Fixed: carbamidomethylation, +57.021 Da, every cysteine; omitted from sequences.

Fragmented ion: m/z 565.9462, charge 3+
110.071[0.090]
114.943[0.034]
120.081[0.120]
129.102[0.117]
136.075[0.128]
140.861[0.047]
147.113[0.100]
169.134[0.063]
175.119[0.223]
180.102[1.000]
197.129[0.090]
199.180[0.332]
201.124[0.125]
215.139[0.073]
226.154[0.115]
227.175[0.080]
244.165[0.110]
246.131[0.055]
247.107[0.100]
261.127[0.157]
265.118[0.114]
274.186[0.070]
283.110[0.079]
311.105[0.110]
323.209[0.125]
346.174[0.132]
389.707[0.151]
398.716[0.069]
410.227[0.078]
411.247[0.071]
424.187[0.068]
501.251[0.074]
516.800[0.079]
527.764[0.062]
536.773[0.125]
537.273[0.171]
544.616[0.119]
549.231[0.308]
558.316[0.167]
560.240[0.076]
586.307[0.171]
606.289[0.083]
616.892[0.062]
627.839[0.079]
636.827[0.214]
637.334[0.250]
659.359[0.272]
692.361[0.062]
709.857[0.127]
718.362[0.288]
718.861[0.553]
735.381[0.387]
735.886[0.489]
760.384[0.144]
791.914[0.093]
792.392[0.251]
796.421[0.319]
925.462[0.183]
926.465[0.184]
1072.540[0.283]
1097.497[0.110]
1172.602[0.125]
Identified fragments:
175.119: y1 +R
274.186: y2 +V
411.247: y3 +H
558.316: y4 +F
659.359: y5 +T
796.421: y6 +H
398.716: y6 2+
925.462: y7 +E
1072.540: y8 +F
536.773: y8 2+
586.307: y9 2+ +V
636.827: y10 2+ +T
718.362: y11 2+ +Y
261.127: b2 +IM(ox)
424.187: b3 +Y
389.707: y6-H2O 2+
527.764: y8-H2O 2+
709.857: y11-NH3 2+
197.129: b2-CH4SO
606.289: b5-H2O
544.616: parent-CH4SO 3+
110.071: immonium H
120.081: immonium F
136.075: immonium Y
637.334: y10 2+ isotope
926.465: y7 isotope
Peptide: IM(ox)YTVFEHTFHVR
Match confidence: very high, 99%
Modified residues: oxidation on M2
Chemical formula: C79H114N20O20S
Matched intensity: 40%
Bond coverage: 11 of 12
Protein: Glycine--tRNA ligase (GARS1, P41250)
Protein positions: 584-596
Species: Homo sapiens
Observed mass: 1694.817 Da

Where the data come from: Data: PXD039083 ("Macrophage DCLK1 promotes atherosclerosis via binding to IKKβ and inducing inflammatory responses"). Sample source (organism): Homo sapiens. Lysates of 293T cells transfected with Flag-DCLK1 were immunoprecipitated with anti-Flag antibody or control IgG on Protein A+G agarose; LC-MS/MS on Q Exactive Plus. The sample: strain: HEK293T; material: cell lysate immunoprecipitate; genotype: Flag-DCLK1 overexpression; extract: co-immunoprecipitation. The protein sample was treated with trypsin for digestion. Acquisition: HCD on Q Exactive Plus.